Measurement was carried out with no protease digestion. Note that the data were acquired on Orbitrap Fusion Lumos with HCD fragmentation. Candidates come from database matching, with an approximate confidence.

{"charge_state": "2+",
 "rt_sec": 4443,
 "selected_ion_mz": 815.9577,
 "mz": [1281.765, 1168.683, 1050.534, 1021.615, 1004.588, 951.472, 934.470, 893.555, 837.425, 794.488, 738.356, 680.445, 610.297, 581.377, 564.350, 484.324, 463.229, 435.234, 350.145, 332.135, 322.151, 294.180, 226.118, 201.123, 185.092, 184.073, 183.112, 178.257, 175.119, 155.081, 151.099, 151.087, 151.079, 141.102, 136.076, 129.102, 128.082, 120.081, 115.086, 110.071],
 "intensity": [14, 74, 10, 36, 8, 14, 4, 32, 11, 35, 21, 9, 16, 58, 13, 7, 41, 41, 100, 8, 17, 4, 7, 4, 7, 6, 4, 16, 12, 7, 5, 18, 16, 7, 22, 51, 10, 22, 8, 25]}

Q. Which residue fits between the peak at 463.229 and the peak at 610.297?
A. The gap equals 147.068 and corresponds to phenylalanine (F), which has a residue mass of 147.068.

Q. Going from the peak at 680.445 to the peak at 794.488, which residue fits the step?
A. The spacing comes out at 114.043. That corresponds to asparagine (N), residue mass 114.043.

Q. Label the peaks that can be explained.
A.
* 175.119 = y(1) +R
* 484.324 = y(4) +PVI
* 581.377 = y(5) +P
* 680.445 = y(6) +V
* 794.488 = y(7) +N
* 893.555 = y(8) +V
* 1021.615 = y(9) +Q
* 1168.683 = y(10) +F
* 1281.765 = y(11) +I
* 350.145 = b(3) +(pyro)-QTH
* 463.229 = b(4) +I
* 610.297 = b(5) +F
* 738.356 = b(6) +Q
* 837.425 = b(7) +V
* 951.472 = b(8) +N
* 1050.534 = b(9) +V
* 564.350 = y(5)-NH3
* 1004.588 = y(9)-NH3
* 332.135 = b(3)-H2O
* 185.092 = a(2)
* 322.151 = a(3)
* 435.234 = a(4)
* 294.180 = internal-VPP
* 110.071 = imm. H
* 120.081 = imm. F

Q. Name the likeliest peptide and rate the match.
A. (pyro)-QTHIFQVNVPPVIR
Confidence: high, 99%

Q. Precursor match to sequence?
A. The m/z calculates to 815.9568, so the error is +1.1 ppm.

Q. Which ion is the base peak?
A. mz=350.145; ion=b(3); description=the first 3 residues (QTH), charge 1+

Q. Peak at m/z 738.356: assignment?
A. m/z 738.356 is b(6): the first 6 residues (QTHIFQ), charge 1+.